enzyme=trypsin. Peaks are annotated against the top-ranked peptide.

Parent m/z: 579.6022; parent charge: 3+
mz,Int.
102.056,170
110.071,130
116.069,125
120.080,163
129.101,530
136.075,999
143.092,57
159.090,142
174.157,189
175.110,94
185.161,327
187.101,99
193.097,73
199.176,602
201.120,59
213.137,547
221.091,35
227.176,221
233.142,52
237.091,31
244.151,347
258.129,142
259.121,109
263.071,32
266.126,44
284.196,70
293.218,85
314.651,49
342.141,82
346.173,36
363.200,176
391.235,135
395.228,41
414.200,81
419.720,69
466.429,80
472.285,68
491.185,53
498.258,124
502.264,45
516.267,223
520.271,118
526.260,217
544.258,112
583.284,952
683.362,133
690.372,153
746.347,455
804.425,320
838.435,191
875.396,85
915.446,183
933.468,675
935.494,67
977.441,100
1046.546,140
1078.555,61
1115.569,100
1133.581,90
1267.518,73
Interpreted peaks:
102.06 immonium E
136.08 immonium Y
159.09 immonium W
185.16 a2
284.20 b3
346.17 y3-NH3
363.20 y3
526.26 y4
583.28 y5
746.35 y6
875.40 y7
1267.52 y10
Possible sequences:
  LVAWYDNEYGYSTR | secure
Molecular formula: C80H109N19O25; Monoisotopic mass: 1735.7842 Da; Mass error: +0.3 ppm; Bonds covered: 7 of 13